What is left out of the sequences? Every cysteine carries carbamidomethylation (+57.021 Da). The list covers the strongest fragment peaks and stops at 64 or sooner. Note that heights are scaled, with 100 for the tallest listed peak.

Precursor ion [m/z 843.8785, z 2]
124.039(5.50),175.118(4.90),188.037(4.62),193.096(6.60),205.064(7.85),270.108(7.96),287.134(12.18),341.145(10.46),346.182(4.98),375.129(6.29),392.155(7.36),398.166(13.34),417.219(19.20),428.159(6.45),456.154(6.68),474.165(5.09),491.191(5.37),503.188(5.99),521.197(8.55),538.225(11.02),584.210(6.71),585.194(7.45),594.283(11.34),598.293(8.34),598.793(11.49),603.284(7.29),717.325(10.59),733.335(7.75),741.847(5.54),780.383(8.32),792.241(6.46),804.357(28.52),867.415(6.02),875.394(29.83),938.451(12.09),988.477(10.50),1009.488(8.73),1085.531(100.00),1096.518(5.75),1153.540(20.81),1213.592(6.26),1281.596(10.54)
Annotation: 175.118 = y1 | 205.064 = b2 | 270.108 = int. GPD | 341.145 = int. PDQ | 346.182 = y3 | 398.166 = int. GPDQ | 417.219 = y4 | 456.154 = b5-H2O | 474.165 = b5 | 538.225 = b6-CH4SO | 584.210 = b6-H2O | 585.194 = b6-NH3 | 598.293 = y12-H2O^2 | 598.793 = y12-H2O^2 13C | 603.284 = y6 | 717.325 = y7 | 733.335 = y15-NH3^2 | 741.847 = y15^2 | 804.357 = y8 | 875.394 = y9 | 988.477 = y10 | 1085.531 = y11 | 1213.592 = y12
Candidate peptides:
1. GM[+15.9949]GPDQPIASNADANGR: very strong
Mods: oxidation on M2; Chemical formula: C66H107N23O27S; Monoisotopic mass: 1685.7427 Da; Bonds covered: 11 of 16; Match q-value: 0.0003
Probable second peptide in the scan: GYGQGAGSAASSVSSASSR [z=2] - 594.283 = y6 | 780.383 = y8 | 867.415 = y9 | 938.451 = y10 | 1009.488 = y11 | 1096.518 = y12 | 1153.540 = y13 | 1281.596 = y15

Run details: The sample: material: biological traces on historical clothing; extract: SDS-PAGE single band, trypsin digest. Protease for the digest: trypsin. Spectra were acquired on Orbitrap Astral.